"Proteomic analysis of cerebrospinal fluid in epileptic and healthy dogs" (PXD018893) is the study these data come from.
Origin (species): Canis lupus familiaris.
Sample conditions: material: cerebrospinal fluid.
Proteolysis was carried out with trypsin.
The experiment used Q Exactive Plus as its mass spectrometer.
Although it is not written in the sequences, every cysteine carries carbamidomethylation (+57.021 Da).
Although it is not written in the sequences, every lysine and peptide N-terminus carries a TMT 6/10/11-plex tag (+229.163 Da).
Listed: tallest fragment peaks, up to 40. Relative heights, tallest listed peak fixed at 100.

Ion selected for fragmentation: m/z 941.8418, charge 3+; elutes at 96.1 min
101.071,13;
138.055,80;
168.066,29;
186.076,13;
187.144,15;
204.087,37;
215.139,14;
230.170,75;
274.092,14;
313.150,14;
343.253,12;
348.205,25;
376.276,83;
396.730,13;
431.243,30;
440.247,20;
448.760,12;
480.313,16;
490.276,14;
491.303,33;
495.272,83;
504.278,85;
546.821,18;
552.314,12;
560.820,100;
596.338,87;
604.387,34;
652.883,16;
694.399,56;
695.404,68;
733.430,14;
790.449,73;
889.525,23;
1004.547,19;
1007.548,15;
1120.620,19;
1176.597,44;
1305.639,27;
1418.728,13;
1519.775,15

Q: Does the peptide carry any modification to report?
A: No modifications to list.

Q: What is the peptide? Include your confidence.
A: IHTNPSQLALTLEGDDVGELDK
Confidence: secure

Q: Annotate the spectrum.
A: 376.276 y1; 491.303 y2; 604.387 y3; 733.430 y4; 790.449 y5; 889.525 y6; 1004.547 y7; 1176.597 y9; 1305.639 y10; 1418.728 y11; 1519.775 y12; 343.253 b1; 480.313 b2; 695.404 b4; 348.205 b4^2+; 396.730 b5^2+; 440.247 b6^2+; 1007.548 b7; 504.278 b7^2+; 560.820 b8^2+; 596.338 b9^2+; 652.883 b10^2+; 431.243 b6-H2O^2+; 495.272 b7-H2O^2+; 694.399 b11-H2O^2+; 187.144 internal LT-CO; 215.139 internal LT; 313.150 internal TNP; 101.071 immonium Q; 230.170 cleaved tag

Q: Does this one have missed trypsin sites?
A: Missed sites: 0.

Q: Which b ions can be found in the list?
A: b1, b2, b4, b5, b6, b7, b8, b9 and b10.

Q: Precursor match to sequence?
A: The error is -1.1 ppm, given a calculated m/z of 941.8429.

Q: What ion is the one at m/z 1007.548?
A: m/z 1007.548 represents b7, namely the first 7 residues (IHTNPSQ), charge 1+.